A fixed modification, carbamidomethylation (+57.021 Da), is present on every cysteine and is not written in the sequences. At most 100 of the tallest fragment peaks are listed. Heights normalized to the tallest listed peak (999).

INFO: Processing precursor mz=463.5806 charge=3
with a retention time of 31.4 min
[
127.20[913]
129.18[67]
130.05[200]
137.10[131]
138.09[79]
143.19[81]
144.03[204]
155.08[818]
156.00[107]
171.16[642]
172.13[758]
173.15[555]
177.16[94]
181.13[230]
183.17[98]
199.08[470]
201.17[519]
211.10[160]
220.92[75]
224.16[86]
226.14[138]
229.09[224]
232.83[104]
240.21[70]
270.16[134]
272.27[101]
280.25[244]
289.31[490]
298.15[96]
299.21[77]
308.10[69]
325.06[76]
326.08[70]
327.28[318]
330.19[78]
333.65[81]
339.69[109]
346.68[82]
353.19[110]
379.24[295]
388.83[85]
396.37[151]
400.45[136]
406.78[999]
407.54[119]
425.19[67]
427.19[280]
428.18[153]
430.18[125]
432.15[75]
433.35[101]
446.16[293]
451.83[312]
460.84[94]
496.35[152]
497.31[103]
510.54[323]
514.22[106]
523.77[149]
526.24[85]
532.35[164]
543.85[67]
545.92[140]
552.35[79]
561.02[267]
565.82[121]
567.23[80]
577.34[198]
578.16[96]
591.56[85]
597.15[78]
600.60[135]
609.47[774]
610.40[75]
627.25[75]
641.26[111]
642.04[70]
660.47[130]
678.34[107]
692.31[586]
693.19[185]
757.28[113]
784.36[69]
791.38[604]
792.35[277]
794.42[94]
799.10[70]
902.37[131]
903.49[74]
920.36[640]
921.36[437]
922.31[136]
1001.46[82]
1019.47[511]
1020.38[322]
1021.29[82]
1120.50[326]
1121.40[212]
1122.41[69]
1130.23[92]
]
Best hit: GNPTVEVDLHTAK[+8.0142], firm, 99%
Modifications: a heavy SILAC label on K13
Chemical formula: C53[13C]6H97N15[15N]2O21
Calculated mass: 1387.7187 Da
Error: +0.9 ppm
Backbone bonds with an ion: 10 of 12
Measured neutral mass: 1387.720 Da
Order not fixed by the main ion series: G1-N2, L9-H10
What each peak is: y1-H2O (137.10), a2 (144.03), y1 (155.08), b2 (172.13), y2 (226.14), y5²⁺ (289.31), y3 (327.28), y6²⁺ (346.68), y7²⁺ (396.37), b8²⁺ (406.78), y4-H2O (446.16), y8²⁺ (460.84), y9²⁺ (510.54), y10²⁺ (561.02), y5 (577.34), y5 isotope (578.16), y11²⁺ (609.47), y6 (692.31), y6 isotope (693.19), y7 (791.38), y7 isotope (792.35), y8 (920.36), y8 isotope (921.36), y9 (1019.47), y9 isotope (1020.38), y10 (1120.50), y10 isotope (1121.40)

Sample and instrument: Sample species: Sus scrofa domesticus. The sample: material: articular cartilage explant; medium: SILAC DMEM with 10% dialyzed FBS, heavy arginine and lysine. Protease used: trypsin. Mass spectrometer Orbitrap Fusion Lumos, fragmentation HCD. Fragments were measured at unit resolution, so match them within 0.5 m/z.